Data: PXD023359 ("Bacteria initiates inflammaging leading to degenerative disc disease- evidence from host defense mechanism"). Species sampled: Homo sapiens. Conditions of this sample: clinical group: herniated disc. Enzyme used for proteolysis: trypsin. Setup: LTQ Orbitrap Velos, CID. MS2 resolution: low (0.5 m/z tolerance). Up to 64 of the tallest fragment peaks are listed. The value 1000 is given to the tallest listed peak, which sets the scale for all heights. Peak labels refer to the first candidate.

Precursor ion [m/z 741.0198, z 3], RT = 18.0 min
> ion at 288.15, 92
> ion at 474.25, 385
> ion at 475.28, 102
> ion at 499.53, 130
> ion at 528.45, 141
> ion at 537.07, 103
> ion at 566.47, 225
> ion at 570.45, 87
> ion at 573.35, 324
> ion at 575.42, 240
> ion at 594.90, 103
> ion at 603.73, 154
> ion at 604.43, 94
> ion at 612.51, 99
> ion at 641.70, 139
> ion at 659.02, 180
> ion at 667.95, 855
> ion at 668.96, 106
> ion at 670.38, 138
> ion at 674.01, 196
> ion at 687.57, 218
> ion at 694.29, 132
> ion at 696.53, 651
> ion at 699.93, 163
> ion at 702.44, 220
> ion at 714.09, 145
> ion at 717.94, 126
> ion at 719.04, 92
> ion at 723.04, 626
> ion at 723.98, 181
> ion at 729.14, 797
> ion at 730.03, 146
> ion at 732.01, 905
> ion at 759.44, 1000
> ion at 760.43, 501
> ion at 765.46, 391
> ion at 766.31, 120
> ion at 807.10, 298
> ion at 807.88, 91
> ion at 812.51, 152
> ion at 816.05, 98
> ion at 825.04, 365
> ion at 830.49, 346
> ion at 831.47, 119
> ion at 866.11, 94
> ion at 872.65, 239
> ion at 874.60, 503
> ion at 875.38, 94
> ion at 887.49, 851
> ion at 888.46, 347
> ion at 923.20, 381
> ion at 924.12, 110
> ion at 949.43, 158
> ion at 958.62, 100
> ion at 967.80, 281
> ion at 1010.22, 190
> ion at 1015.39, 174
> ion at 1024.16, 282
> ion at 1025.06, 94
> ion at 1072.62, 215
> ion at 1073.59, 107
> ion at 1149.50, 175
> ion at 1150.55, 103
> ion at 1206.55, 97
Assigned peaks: 288.15 is y2 | 474.25 is y3 | 573.35 is y4 | 702.44 is y5 | 759.44 is y6 | 830.49 is y7 | 887.49 is y8 | 1072.62 is y10 | 537.07 is y10^2 | 729.14 is y14^2 | 807.10 is y15^2 | 872.65 is y16^2 | 923.20 is y17^2 | 1010.22 is y18^2 | 674.01 is y18^3 | 765.46 is b6 | 949.43 is b8 | 1149.50 is b10 | 575.42 is b10^2 | 1206.55 is b11 | 603.73 is b11^2 | 667.95 is b12^2 | 696.53 is b13^2 | 732.01 is b14^2 | 825.04 is b16^2 | 874.60 is b17^2 | 967.80 is b18^2 | 1024.16 is b19^2 | 812.51 is y7-H2O | 566.47 is b10-H2O^2 | 594.90 is b11-H2O^2 | 659.02 is b12-H2O^2 | 687.57 is b13-H2O^2 | 723.04 is b14-H2O^2 | 816.05 is b16-H2O^2 | 958.62 is b18-H2O^2 | 766.31 is b6 13C | 831.47 is y7 13C | 888.46 is y8 13C | 1073.59 is y10 13C | 1150.55 is b10 13C
Peptide call: DSC[+71.0371]TMRPSSLGQGAGEVWLR (strong, 90%)
Modified residues: propionamide on C3
Error: -1.8 ppm
Matched intensity: 81%
From protein: Fibroblast growth factor-binding protein 2 (FGFBP2, Q9BYJ0)
Residues: 41-60